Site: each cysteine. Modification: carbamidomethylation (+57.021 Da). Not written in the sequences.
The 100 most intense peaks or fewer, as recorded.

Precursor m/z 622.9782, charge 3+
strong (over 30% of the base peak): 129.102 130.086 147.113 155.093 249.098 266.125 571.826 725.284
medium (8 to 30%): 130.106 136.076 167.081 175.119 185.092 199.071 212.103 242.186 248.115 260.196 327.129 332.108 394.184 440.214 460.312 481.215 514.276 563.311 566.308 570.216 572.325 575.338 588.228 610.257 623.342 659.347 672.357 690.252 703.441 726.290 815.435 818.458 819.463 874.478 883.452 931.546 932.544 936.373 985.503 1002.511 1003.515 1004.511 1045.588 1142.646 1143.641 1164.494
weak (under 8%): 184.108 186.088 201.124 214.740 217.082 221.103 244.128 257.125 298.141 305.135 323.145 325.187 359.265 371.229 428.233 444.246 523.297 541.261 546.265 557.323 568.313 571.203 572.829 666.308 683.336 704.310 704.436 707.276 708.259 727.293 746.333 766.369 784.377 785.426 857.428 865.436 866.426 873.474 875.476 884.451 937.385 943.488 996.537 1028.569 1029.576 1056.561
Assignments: {"147.113": "y1", "260.196": "y2", "359.265": "y3", "460.312": "y4", "575.338": "y5", "703.441": "y6", "818.458": "y7", "931.546": "y8", "1045.588": "y9", "523.297": "y9 2+", "1142.646": "y10", "571.826": "y10 2+", "865.436": "y16 2+", "266.125": "b2", "323.145": "b3", "394.184": "b4", "481.215": "b5", "610.257": "b6", "725.284": "b7", "936.373": "b9", "1164.494": "b11", "704.310": "b13 2+", "129.102": "y1-H2O", "130.086": "y1-NH3", "242.186": "y2-H2O", "557.323": "y5-H2O", "1028.569": "y9-NH3", "563.311": "y10-NH3 2+", "248.115": "b2-H2O", "249.098": "b2-NH3", "305.135": "b3-H2O", "707.276": "b7-H2O", "708.259": "b7-NH3", "184.108": "internal-PN-CO", "186.088": "internal-QG", "199.071": "internal-SE-H2O", "201.124": "internal-TV", "212.103": "internal-PN", "217.082": "internal-SE", "244.128": "internal-DK", "257.125": "internal-QGA", "325.187": "internal-PNL", "327.129": "internal-DPN", "332.108": "internal-SED", "440.214": "internal-DPNL", "444.246": "internal-KDTV", "568.313": "internal-PNLDK", "683.336": "internal-PNLDKD", "130.106": "y1-H2O M+1", "572.325": "y10 2+ M+1", "572.829": "y10 2+ M+2", "726.290": "b7 M+1", "727.293": "b7 M+2", "819.463": "y7 M+1", "932.544": "y8 M+1", "1029.576": "y9-NH3 M+1", "1143.641": "y10 M+1"}
ID: HQGASEDPNLDKDTVIK
Reliability: 0.99
Alternative assignments: none found
Modifications: none | Chemical formula: C78H127N23O30 | Mass error: +0.5 ppm | Organism: Dreissena polymorpha

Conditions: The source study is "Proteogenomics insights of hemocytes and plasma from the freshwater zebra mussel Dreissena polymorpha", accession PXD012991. The material is from Dreissena polymorpha. Peptides were produced with trypsin as the protease. The peptides were measured on Q Exactive.